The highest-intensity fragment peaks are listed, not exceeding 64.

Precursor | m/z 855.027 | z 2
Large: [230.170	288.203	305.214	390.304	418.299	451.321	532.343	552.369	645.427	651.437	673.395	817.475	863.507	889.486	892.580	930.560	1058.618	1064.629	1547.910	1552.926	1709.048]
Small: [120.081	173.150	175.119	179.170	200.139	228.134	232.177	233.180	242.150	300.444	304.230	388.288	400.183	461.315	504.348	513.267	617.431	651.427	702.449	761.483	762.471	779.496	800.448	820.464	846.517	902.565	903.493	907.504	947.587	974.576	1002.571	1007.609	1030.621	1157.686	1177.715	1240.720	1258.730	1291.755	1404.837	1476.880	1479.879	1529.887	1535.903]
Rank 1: (tmtpro)-LNIGDLQVTK(tmtpro)
Estimated confidence: confident, 99%
Elemental formula: C64[13C]14H135N15[15N]4O22
Calculated mass: 1708.0380 Da
Share of listed intensity explained: 61%
Cleavages seen: 9 of 9
From protein: 26S proteasome non-ATPase regulatory subunit 13 (PSMD13, Q9UNM6)
Observed mass: 1708.039 Da
Stretches of unproven order: none
Assigned peaks: {"451.321": "y1", "552.369": "y2", "651.437": "y3", "779.496": "y4", "892.580": "y5", "1007.609": "y6", "1064.629": "y7", "1177.715": "y8", "1291.755": "y9", "418.299": "b1", "532.343": "b2", "645.427": "b3", "702.449": "b4", "817.475": "b5", "930.560": "b6", "1058.618": "b7", "1157.686": "b8", "1258.730": "b9", "761.483": "y4-H2O", "762.471": "y4-NH3", "800.448": "b5-NH3", "1240.720": "b9-H2O", "390.304": "a1", "504.348": "a2", "617.431": "a3", "902.565": "a6", "1030.621": "a7", "846.517": "precursor-NH3(2+)", "1709.048": "precursor", "200.139": "int NI-CO", "228.134": "int NI", "242.150": "int LQ", "400.183": "int NIGD", "305.214": "tag ion"}

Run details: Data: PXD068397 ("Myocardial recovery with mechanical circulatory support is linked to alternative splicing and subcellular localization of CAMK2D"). Species: Homo sapiens. Digestion enzyme: trypsin. Spectrometer: Q Exactive HF-X. Where isotope peaks gave a fragment's charge, it was converted to its singly charged m/z.